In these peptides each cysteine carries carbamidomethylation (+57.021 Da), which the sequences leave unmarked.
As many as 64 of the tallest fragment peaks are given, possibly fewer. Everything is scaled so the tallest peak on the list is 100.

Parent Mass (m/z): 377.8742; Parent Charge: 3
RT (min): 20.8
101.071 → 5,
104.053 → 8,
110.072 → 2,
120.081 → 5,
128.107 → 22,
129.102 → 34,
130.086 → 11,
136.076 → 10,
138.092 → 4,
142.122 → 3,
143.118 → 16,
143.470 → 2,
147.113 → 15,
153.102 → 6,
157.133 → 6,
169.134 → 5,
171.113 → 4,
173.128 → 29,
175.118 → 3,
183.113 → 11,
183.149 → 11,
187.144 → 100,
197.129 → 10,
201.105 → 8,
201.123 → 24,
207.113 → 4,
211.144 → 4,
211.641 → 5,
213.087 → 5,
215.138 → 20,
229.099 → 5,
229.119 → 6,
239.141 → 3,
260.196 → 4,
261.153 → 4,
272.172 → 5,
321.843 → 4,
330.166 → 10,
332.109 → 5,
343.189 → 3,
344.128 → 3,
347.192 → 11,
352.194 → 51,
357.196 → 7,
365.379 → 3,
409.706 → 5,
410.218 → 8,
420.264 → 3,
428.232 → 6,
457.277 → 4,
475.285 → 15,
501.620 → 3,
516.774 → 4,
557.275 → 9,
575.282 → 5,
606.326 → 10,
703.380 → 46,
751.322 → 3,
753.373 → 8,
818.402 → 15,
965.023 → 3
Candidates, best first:
#1 VTLDPMKAEK (confidence 0.99)
Modified residues: none | Monoisotopic mass: 1130.6005 Da | Error: +0.2 ppm | Bonds covered: 8 of 9 | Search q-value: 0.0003 | Species: Salmo salar | Measured neutral mass: 1130.601 Da | Stretches of unproven order: A8-E9
Peak assignments: 147.11 (y1); 347.19 (y3); 475.29 (y4); 606.33 (y5); 703.38 (y6); 352.19 (y6++); 818.40 (y7); 409.71 (y7++); 516.77 (y9++); 201.12 (b2); 129.10 (y1-H2O); 130.09 (y1-NH3); 330.17 (y3-NH3); 457.28 (y4-H2O); 343.19 (y6-H2O++); 183.11 (b2-H2O); 173.13 (a2); 187.14 (internal-TL-CO); 197.13 (internal-TL-H2O); 201.11 (internal-PM-CO); 213.09 (internal-DP); 215.14 (internal-TL); 229.10 (internal-PM); 229.12 (internal-LD); 344.13 (internal-DPM); 357.20 (internal-PMK); 428.23 (internal-PMKA); 557.28 (internal-PMKAE); 104.05 (imm M)

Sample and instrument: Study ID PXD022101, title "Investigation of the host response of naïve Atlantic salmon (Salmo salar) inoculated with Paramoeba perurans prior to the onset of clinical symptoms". Sampled organism(s): Salmo salar. Sample details: material: blood serum. The digestion used trypsin. Peptides were fragmented with HCD and the spectra were recorded on Q Exactive.